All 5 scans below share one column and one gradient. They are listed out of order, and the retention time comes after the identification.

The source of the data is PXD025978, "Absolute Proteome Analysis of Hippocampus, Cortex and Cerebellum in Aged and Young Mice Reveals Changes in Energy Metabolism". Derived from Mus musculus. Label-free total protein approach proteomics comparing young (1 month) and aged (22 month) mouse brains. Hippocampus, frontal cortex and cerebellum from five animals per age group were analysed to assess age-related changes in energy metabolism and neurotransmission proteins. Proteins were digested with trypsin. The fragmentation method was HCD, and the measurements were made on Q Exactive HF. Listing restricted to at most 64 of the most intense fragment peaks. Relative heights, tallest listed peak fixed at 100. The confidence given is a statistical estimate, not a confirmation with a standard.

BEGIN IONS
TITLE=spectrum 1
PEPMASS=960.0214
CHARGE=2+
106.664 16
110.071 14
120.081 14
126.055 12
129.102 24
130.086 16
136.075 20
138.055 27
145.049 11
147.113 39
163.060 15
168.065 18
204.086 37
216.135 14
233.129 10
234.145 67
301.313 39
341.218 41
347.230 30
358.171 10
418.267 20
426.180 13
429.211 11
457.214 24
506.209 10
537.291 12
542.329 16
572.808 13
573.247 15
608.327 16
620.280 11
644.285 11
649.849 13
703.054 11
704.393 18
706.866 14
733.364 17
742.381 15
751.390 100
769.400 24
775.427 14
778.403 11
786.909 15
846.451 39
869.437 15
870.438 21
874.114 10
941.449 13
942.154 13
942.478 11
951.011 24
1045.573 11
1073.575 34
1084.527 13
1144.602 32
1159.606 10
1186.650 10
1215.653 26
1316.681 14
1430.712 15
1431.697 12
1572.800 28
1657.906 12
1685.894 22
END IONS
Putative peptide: ARNDYLLNLAATNAAISK
Match probability: 99%
Fragment annotation: 129.102: y_1-18, 130.086: y_1-17, 136.075: imm. Y, 147.113: y_1, 216.135: y_2-18, 234.145: y_2, 341.218: int. LLN, 347.230: y_3, 358.171: int. AATN, 418.267: y_4, 457.214: b_4, 537.291: b_9^2+, 572.808: b_10^2+, 608.327: b_11^2+, 620.280: b_5, 649.849: b_12-18^2+, 704.393: y_7, 706.866: b_13-18^2+, 733.364: b_6, 742.381: b_14-18^2+, 751.390: b_14^2+, 775.427: y_8, 778.403: b_15-17^2+, 786.909: b_15^2+, 846.451: b_7, 942.478: b_8-18, 951.011: p-18^2+, 1045.573: a_9, 1073.575: b_9, 1144.602: b_10, 1215.653: b_11, 1316.681: b_12, 1572.800: b_15, 1657.906: a_16, 1685.894: b_16
RT (min): 79.8

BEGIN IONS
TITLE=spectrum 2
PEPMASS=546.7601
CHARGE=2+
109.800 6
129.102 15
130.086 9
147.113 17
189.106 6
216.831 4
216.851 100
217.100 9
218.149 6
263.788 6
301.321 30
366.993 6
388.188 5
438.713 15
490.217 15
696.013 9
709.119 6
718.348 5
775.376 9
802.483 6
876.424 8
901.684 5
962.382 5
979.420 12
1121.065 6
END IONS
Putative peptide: LCTGHEYAAK
Match probability: 99%
Fragment annotation: 129.102: y_1-18, 130.086: y_1-17, 147.113: y_1, 189.106: a_2, 217.100: b_2, 218.149: y_2, 388.188: y_7^2+, 438.713: y_8^2+, 490.217: y_9^2+, 718.348: y_6, 775.376: y_7, 876.424: y_8, 979.420: y_9
RT (min): 17.4

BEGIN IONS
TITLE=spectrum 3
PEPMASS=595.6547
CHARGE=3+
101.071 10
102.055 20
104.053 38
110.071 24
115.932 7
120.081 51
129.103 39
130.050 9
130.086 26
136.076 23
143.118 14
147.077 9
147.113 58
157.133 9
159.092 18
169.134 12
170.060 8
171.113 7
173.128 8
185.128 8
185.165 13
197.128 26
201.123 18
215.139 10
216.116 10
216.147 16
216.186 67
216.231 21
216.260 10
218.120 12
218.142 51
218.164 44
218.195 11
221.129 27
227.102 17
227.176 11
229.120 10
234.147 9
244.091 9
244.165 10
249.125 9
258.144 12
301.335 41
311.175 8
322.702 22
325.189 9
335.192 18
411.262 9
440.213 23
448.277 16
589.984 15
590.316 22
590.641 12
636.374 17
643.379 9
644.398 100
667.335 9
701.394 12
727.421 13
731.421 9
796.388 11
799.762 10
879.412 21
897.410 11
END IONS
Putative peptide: IPNVENETMIPVLTSK
Match probability: 99%
Fragment annotation: 102.055: imm. E, 104.053: imm. M, 129.103: y_1-18, 130.086: y_1-17, 147.113: y_1, 159.092: y_3-18^2+, 234.147: y_2, 322.702: y_6^2+, 325.189: b_3, 335.192: y_3, 411.262: int. PVLT, 440.213: int. PNVE, 448.277: y_4, 589.984: p-17^3+, 590.316: p-17^3+ M+1, 644.398: y_6, 667.335: b_6, 796.388: b_7, 879.412: b_8-18
RT (min): 93.8

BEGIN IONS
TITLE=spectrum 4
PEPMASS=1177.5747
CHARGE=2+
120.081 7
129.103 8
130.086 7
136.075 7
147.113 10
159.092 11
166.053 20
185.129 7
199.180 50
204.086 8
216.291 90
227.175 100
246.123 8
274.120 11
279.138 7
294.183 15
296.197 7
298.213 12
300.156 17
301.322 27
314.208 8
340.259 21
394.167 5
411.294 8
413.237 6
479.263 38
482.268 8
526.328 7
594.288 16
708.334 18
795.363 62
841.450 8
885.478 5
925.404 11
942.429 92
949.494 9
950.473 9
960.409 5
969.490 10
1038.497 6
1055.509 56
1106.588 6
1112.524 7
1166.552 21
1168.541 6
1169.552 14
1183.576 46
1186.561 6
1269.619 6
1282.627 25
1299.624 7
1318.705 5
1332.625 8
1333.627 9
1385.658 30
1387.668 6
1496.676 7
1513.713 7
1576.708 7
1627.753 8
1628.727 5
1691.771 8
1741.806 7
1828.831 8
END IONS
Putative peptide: ILIADSNNQCVQIFSNDGQFK
Match probability: 99%
Fragment annotation: 120.081: imm. F, 129.103: y_1-18, 130.086: y_1-17, 147.113: y_1, 185.129: int. IA, 199.180: a_2, 227.175: b_2, 294.183: y_2, 298.213: int. LIA, 300.156: int. IAD, 340.259: b_3, 411.294: b_4, 413.237: int. LIAD, 479.263: y_4, 526.328: b_5, 594.288: y_5, 708.334: y_6, 795.363: y_7, 841.450: b_8, 925.404: y_8-17, 942.429: y_8, 969.490: b_9, 1038.497: y_9-17, 1055.509: y_9, 1112.524: y_20-17^2+, 1166.552: y_10-17, 1183.576: y_10, 1282.627: y_11, 1299.624: b_12, 1385.658: y_12, 1496.676: y_13-17, 1513.713: y_13, 1627.753: y_14, 1741.806: y_15, 1828.831: y_16
RT (min): 98.3

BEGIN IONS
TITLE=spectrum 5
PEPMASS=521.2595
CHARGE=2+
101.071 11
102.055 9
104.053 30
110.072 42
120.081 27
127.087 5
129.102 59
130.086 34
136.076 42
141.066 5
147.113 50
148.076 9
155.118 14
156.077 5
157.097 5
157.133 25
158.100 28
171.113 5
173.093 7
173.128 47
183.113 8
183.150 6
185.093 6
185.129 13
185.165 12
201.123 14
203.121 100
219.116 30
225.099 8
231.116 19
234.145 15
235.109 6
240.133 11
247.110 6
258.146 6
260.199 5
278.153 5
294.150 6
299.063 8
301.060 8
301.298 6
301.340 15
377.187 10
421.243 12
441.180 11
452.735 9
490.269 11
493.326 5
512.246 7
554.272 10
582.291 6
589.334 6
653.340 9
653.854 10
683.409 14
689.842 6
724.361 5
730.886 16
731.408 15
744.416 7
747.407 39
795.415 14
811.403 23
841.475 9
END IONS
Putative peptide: MVGTVIM[Oxidation]M[Oxidation]K
Match probability: 99%
Fragment annotation: 104.053: imm. M, 129.102: y_1-18, 130.086: y_1-17, 147.113: y_1, 203.121: a_2, 231.116: b_2, 240.133: int. VGT-18, 258.146: int. VGT, 294.150: y_2, 377.187: y_3-64, 441.180: y_3, 490.269: y_4-64, 512.246: p-18^2+, 554.272: y_4, 653.340: y_5, 747.407: y_7-64, 811.403: y_7
RT (min): 57.9